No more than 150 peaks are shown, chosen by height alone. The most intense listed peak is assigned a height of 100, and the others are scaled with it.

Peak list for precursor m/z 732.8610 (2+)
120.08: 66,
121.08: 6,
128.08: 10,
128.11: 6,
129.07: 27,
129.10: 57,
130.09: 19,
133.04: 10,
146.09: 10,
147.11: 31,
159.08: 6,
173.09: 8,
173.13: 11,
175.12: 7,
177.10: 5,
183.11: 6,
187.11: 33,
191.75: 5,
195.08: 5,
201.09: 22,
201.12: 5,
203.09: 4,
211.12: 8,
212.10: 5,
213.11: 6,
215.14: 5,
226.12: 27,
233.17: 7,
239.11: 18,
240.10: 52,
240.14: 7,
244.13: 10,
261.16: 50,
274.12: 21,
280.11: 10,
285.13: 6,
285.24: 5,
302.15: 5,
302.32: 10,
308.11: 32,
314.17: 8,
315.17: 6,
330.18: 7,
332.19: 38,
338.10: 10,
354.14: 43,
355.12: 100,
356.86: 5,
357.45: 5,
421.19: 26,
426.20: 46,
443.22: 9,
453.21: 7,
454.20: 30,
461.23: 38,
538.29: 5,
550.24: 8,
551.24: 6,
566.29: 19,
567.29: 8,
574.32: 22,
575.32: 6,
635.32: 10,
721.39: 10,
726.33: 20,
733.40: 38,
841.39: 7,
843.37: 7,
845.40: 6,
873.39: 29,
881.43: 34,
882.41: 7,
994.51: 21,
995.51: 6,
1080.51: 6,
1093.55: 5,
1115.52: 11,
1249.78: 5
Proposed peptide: QQDVLC[Carbamidomethyl]FLEANK (confident, 99%)
Mods: carbamidomethylation on C6 | Error: -0.3 ppm | Bonds covered: 8 of 11 | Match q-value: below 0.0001 | From protein: Adapter Sh3bgrl (Sh3bgrl, Q9JJU8) | Species: Mus musculus | Neutral mass: 1463.707 Da
Fragment annotation: 120.08 imm(F); 121.08 imm(F) isotope; 129.10 y1-H2O; 130.09 y1-NH3; 133.04 imm(C(cam)); 147.11 y1; 173.09 internal EA-CO; 201.09 internal EA; 239.11 b2-H2O; 240.10 b2-NH3; 244.13 y2-NH3; 261.16 y2; 274.12 internal LC[Carbamidomethyl]; 280.11 internal C[Carbamidomethyl]F-CO; 308.11 internal C[Carbamidomethyl]F; 314.17 internal LEA; 332.19 y3; 354.14 b3-H2O; 355.12 b3-NH3; 421.19 internal LC[Carbamidomethyl]F; 443.22 y4-H2O; 453.21 b4-H2O; 454.20 b4-NH3; 461.23 y4; 538.29 y9-H2O^2; 550.24 internal C[Carbamidomethyl]FLE; 551.24 internal C[Carbamidomethyl]FLE isotope; 566.29 b5-H2O; 567.29 b5-NH3; 574.32 y5; 575.32 y5 isotope; 721.39 y6; 726.33 b6-H2O; 873.39 b7-H2O; 881.43 y7; 994.51 y8; 995.51 y8 isotope; 1115.52 b9-H2O

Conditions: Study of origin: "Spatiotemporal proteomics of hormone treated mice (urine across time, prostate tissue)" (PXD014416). The biological source of the sample is Mus musculus. Sample conditions: material: prostate; treatment: untreated; time: 8 weeks. Digestion: trypsin. MS instrument: Q Exactive | fragmentation: HCD.